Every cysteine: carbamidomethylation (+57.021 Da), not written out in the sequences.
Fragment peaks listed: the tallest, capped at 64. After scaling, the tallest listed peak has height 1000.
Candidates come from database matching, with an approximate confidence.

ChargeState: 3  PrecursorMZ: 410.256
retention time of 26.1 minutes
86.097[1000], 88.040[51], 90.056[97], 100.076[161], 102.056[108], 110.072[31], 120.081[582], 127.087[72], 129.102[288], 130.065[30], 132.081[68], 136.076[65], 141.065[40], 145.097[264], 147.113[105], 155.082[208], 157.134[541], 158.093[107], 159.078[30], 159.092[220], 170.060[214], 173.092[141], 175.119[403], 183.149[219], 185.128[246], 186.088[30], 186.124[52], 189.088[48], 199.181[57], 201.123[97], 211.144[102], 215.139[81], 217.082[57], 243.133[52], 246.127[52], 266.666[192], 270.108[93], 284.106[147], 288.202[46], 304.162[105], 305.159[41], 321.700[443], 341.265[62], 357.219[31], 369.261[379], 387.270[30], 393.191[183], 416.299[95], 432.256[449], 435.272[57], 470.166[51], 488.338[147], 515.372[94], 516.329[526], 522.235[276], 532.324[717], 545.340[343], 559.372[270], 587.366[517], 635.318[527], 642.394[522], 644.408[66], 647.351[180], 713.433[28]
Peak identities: 175.119: y(1); 304.162: y(2); 432.256: y(3); 545.340: y(4); 642.394: y(5); 321.700: y(5)++; 713.433: y(6); 357.219: y(6)++; 369.261: b(3); 516.329: b(4); 587.366: b(5); 158.093: y(1)-NH3; 127.087: b(2)-NH3++; 341.265: a(3); 488.338: a(4); 559.372: a(5); 183.149: PL-CO internal; 211.144: PL internal; 86.097: imm. L/I; 102.056: imm. E; 120.081: imm. F
Assignment: RLVFAPLKER 99%
PTMs: none | Chemical formula: C57H97N17O13 | Monoisotopic mass: 1227.7452 Da | Explained intensity: 51% | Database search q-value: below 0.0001 | Order taken from the database: R1-V3

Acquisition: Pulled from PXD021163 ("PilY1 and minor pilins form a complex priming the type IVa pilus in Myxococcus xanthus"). The analysed material came from Myxococcus xanthus DK 1622. The enzyme used for digestion was trypsin. Instrument | Q Exactive.